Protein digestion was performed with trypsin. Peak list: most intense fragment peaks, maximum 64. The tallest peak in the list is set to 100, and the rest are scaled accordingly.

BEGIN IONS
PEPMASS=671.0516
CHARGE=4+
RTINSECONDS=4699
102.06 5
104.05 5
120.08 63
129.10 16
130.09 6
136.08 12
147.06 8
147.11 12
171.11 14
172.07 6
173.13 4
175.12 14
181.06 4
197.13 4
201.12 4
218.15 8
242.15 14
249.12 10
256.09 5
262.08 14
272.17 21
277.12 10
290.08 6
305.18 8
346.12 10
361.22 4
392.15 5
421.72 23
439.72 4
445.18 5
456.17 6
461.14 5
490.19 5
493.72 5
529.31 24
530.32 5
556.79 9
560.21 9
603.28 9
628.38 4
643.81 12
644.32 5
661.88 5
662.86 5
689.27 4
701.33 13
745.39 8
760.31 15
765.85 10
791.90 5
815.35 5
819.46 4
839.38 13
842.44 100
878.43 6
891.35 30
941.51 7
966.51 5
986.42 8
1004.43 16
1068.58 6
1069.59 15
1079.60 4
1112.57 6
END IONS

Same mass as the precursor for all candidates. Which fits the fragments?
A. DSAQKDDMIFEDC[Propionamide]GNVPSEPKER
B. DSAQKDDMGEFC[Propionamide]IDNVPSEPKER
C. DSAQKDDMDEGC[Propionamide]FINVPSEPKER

A; DSAQKDDMIFEDC[Propionamide]GNVPSEPKER. How many b and y ions match? 15 for A, 8 for B and 8 for C.

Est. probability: 0.90
Assignments: Imm-E = 102.06; Imm-M = 104.05; Imm-F = 120.08; int. GN = 172.07; y1 = 175.12; int. VP = 197.13; int. FE-CO = 249.12; b3-H2O = 256.09; int. DC[Propionamide]-CO = 262.08; int. FE = 277.12; int. DC[Propionamide] = 290.08; int. C[Propionamide]GN = 346.12; int. FED = 392.15; y7++ = 421.72; int. C[Propionamide]GNV = 445.18; int. DC[Propionamide]GN = 461.14; int. KDDM = 490.19; b9-H2O++ = 493.72; y4 = 529.31; y10++ = 556.79; y11++ = 643.81; y12++ = 701.33; y6 = 745.39; b7 = 760.31; y13++ = 765.85; y14++ = 839.38; y7 = 842.44; b8 = 891.35; y8 = 941.51; b9-H2O = 986.42; b9 = 1004.43; y10 = 1112.57